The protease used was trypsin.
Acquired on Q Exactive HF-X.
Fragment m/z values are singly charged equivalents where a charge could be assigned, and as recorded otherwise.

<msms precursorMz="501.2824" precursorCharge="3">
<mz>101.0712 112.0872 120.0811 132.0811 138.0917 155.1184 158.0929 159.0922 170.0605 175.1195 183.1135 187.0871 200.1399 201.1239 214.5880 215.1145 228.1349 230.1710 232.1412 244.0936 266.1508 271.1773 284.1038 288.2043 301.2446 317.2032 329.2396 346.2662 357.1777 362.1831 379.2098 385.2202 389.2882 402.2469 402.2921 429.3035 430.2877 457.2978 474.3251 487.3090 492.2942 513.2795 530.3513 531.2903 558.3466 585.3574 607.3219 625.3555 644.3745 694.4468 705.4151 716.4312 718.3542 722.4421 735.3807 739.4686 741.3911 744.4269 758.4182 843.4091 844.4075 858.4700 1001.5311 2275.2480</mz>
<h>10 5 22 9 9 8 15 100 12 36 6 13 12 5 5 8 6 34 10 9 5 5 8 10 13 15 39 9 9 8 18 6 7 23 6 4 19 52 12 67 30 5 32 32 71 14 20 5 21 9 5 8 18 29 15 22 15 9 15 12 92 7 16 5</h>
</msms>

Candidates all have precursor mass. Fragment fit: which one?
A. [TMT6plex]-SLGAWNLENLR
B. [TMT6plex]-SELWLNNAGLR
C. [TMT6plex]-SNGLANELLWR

Best fit: A
For the b and y ions, the match counts are 13 for A, 3 for B and 2 for C.

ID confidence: very strong, 99%
Assignments: 112.0872 (R-NH3 immonium), 158.0929 (y1-NH3), 159.0922 (W immonium), 175.1195 (y1), 200.1399 (int(NL-CO)), 228.1349 (int(NL)), 230.1710 (intact tag), 244.0936 (int(EN)), 266.1508 (y4^2), 271.1773 (y2-NH3), 288.2043 (y2), 317.2032 (b1), 357.1777 (int(NLE)), 385.2202 (y3-NH3), 402.2469 (y3), 402.2921 (a2), 430.2877 (b2), 487.3090 (b3), 513.2795 (y4-H2O), 530.3513 (a4), 531.2903 (y4), 558.3466 (b4), 644.3745 (y5), 716.4312 (a5), 741.3911 (y6-NH3), 744.4269 (b5), 758.4182 (y6), 858.4700 (b6)